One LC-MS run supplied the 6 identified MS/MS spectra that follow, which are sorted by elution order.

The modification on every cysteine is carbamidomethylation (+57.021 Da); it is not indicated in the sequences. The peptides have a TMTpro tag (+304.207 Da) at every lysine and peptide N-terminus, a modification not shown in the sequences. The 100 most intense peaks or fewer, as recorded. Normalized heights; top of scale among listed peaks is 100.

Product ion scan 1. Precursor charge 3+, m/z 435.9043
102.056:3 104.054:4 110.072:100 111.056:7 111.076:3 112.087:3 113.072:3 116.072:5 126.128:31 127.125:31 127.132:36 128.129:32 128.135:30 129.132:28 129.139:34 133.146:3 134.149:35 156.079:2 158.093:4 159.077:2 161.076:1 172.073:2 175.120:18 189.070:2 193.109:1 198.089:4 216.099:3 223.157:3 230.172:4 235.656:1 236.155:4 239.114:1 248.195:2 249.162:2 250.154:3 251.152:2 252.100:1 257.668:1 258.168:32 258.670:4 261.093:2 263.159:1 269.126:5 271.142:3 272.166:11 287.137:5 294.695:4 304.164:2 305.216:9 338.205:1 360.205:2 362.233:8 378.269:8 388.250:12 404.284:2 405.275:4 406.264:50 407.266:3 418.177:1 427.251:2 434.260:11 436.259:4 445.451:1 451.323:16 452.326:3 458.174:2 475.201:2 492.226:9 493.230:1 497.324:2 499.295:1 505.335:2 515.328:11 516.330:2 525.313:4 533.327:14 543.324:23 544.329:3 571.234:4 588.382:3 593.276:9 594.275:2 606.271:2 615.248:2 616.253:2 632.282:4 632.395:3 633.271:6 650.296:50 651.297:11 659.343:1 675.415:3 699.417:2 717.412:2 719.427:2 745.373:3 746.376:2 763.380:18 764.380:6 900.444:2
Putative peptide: THLGTGMER
ID confidence: confident
Intensity explained: 77%; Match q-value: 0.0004; Measured neutral mass: 1304.691 Da
Matched peaks:
ion	m/z
y1	175.12
y2	304.16
y4	492.23
y5	593.28
y6	650.30
y7	763.38
y8	900.44
b1	406.26
b2	543.32
b2 2+	272.17
y1-NH3	158.09
y2-NH3	287.14
y3-NH3	418.18
y4-NH3	475.20
y6-H2O	632.28
y6-NH3	633.27
y7-H2O	745.37
b2-H2O	525.31
b2-H2O 2+	263.16
b6-H2O 2+	427.25
a1	378.27
a2	515.33
int. GT	159.08
int. GM-CO	161.08
int. GM	189.07
int. GTG-H2O	198.09
int. GTG	216.10
int. HL-CO	223.16
int. HL	251.15
int. ME	261.09
immonium E	102.06
immonium M	104.05
immonium H	110.07
immonium R-NH3	112.09
intact tag	305.22
reporter ion	126.13
reporter ion	127.13
reporter ion	127.13
reporter ion	128.13
reporter ion	128.14
reporter ion	129.13
reporter ion	129.14
reporter ion	133.15
reporter ion	134.15
immonium H iso1	111.08
b1 iso1	407.27
y4 iso1	493.23
a2 iso1	516.33
b2 iso1	544.33
y5 iso1	594.28
y6 iso1	651.30
y7-H2O iso1	746.38
y7 iso1	764.38

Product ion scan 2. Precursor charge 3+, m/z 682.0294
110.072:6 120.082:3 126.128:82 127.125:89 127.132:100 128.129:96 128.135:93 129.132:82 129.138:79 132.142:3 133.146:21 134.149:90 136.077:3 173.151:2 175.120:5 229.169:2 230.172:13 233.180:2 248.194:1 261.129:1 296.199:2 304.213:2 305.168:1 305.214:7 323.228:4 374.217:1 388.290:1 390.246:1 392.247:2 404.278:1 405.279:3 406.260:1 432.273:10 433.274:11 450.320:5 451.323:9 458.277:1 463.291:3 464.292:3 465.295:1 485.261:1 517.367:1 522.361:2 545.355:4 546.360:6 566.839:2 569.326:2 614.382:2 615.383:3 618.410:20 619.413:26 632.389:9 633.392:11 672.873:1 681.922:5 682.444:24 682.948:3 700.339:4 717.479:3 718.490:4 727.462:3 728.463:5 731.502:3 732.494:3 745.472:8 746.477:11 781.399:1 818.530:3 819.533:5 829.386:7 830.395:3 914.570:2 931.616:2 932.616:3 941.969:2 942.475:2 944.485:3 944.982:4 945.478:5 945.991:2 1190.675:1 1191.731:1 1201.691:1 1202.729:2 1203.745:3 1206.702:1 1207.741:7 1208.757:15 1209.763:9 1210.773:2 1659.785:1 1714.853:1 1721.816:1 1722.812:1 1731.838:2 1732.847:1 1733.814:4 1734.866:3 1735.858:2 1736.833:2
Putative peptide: SEFKDESQYFR
ID confidence: fairly confident
Intensity explained: 69%; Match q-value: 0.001; Measured neutral mass: 2043.066 Da
Matched peaks:
ion	m/z
y1	175.12
y5	700.34
y6	829.39
b1	392.25
b6 2+	672.87
immonium F	120.08
immonium Y	136.08
intact tag	305.21
reporter ion	126.13
reporter ion	127.13
reporter ion	127.13
reporter ion	128.13
reporter ion	128.14
reporter ion	129.13
reporter ion	129.14
reporter ion	132.14
reporter ion	133.15
reporter ion	134.15
y6 iso1	830.40
Likely also present: QISLPAK (2+), giving y1 451.32, y2 522.36, b2 546.36, y3 619.41, b3 633.39, y4 732.49, b4 746.48, y5 819.53, b6 914.57, y6 932.62

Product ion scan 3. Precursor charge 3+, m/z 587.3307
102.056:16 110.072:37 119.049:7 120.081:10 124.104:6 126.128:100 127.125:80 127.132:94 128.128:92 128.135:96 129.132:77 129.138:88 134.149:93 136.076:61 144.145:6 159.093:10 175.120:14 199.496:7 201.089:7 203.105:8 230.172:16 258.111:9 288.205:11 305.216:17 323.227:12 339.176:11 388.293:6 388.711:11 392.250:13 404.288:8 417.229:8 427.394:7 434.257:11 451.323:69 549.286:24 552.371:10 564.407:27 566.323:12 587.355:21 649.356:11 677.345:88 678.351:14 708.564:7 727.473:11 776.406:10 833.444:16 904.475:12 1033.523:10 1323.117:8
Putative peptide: EDQVGAEYLK
ID confidence: confident
Intensity explained: 81%; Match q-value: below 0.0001; Measured neutral mass: 1758.970 Da
Matched peaks:
ion	m/z
y1	451.32
y2	564.41
y3	727.47
b1	434.26
b2	549.29
b3	677.35
b4	776.41
b5	833.44
b6	904.48
b7	1033.52
a3	649.36
int. AE	201.09
int. GAE	258.11
immonium E	102.06
immonium Y	136.08
intact tag	305.22
reporter ion	126.13
reporter ion	127.13
reporter ion	127.13
reporter ion	128.13
reporter ion	128.14
reporter ion	129.13
reporter ion	129.14
reporter ion	134.15
b3 iso1	678.35

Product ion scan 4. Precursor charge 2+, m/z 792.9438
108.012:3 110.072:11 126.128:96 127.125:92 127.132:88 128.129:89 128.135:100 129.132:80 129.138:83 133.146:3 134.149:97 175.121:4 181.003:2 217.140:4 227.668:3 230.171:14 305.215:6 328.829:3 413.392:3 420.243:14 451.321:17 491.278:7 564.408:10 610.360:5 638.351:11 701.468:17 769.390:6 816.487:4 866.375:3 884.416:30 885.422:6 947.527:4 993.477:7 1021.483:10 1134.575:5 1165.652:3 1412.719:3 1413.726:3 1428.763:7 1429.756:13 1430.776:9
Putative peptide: DAFMDHLK
ID confidence: confident
Intensity explained: 92%; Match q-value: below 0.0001; Measured neutral mass: 1583.873 Da
Matched peaks:
ion	m/z
y1	451.32
y2	564.41
y3	701.47
y4	816.49
y5	947.53
y7	1165.65
b1	420.24
b2	491.28
b3	638.35
b4	769.39
b5	884.42
b6	1021.48
b7	1134.58
a3	610.36
a6	993.48
immonium H	110.07
intact tag	305.22
reporter ion	126.13
reporter ion	127.13
reporter ion	127.13
reporter ion	128.13
reporter ion	128.14
reporter ion	129.13
reporter ion	129.14
reporter ion	133.15
reporter ion	134.15
b5 iso1	885.42

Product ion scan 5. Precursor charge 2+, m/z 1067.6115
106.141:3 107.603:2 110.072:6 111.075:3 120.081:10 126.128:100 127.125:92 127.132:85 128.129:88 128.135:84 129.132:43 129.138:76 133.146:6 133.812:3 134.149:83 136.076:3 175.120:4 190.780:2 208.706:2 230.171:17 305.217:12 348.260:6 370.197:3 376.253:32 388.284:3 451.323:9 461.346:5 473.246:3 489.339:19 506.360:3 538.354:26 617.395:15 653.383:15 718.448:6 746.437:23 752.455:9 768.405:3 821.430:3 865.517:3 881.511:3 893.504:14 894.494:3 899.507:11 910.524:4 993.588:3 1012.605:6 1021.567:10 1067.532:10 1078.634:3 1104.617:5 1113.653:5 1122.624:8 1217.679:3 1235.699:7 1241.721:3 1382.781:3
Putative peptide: AIQEFQTLFVDSK
ID confidence: confident
Intensity explained: 92%; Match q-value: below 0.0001; Measured neutral mass: 2133.208 Da
Matched peaks:
ion	m/z
y1	451.32
y2	538.35
y3	653.38
y4	752.46
y5	899.51
y6	1012.61
y7	1113.65
y8	1241.72
b1	376.25
b2	489.34
b3	617.40
b4	746.44
b5	893.50
b6	1021.57
b7	1122.62
b8	1235.70
b9	1382.78
y5-H2O	881.51
b7-H2O	1104.62
b8-H2O	1217.68
a1	348.26
a2	461.35
a4	718.45
a5	865.52
immonium F	120.08
intact tag	305.22
reporter ion	126.13
reporter ion	127.13
reporter ion	127.13
reporter ion	128.13
reporter ion	128.14
reporter ion	129.13
reporter ion	129.14
reporter ion	133.15
reporter ion	134.15

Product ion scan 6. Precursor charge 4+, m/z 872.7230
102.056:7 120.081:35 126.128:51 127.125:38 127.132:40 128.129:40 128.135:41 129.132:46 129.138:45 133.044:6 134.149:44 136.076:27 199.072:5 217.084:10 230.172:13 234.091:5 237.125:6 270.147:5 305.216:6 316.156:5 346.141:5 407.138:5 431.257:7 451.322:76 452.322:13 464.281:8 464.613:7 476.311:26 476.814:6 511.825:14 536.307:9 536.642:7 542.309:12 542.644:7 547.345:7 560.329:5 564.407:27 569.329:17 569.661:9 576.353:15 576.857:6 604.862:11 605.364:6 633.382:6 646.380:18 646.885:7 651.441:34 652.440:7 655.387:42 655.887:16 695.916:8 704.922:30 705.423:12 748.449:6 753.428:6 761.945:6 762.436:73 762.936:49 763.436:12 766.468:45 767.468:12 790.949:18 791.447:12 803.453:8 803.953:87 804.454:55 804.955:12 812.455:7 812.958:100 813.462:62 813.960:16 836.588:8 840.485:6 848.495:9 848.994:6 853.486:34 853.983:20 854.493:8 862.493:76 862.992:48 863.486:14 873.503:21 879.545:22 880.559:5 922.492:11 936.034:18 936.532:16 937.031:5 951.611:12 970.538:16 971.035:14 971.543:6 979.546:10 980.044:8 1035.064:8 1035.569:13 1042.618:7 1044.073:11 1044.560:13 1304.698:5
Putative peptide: KVNAEGTVDTVFSEVCTYLDSLK
ID confidence: fairly confident
Intensity explained: 50%; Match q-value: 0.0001; Measured neutral mass: 3486.863 Da
Matched peaks:
ion	m/z
y1	451.32
y2	564.41
y3	651.44
y4	766.47
y5	879.55
y6	1042.62
b2	836.59
b9 2+	761.95
y4-H2O	748.45
b7-NH3 2+	646.38
b8-NH3 2+	695.92
b9-NH3 2+	753.43
b10-H2O 2+	803.45
b10-NH3 2+	803.95
b11-NH3 2+	853.49
b13-NH3 2+	970.54
b14-NH3 2+	1035.06
immonium E	102.06
immonium F	120.08
immonium C(cam)	133.04
immonium Y	136.08
intact tag	305.22
reporter ion	126.13
reporter ion	127.13
reporter ion	127.13
reporter ion	128.13
reporter ion	128.14
reporter ion	129.13
reporter ion	129.14
reporter ion	134.15
y1 iso1	452.32
b7-NH3 2+ iso1	646.89
y3 iso1	652.44
y4 iso1	767.47
b10-NH3 2+ iso1	804.45
b10-NH3 2+ iso2	804.96
b11-NH3 2+ iso1	853.98
b13-NH3 2+ iso1	971.04
b13-NH3 2+ iso2	971.54
b14-NH3 2+ iso1	1035.57

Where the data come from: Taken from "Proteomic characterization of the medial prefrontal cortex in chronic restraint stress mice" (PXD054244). Sample from Mus musculus. Experimental condition: material: medial prefrontal cortex. Proteins were proteolysed with trypsin. These spectra were measured on Orbitrap Fusion Lumos.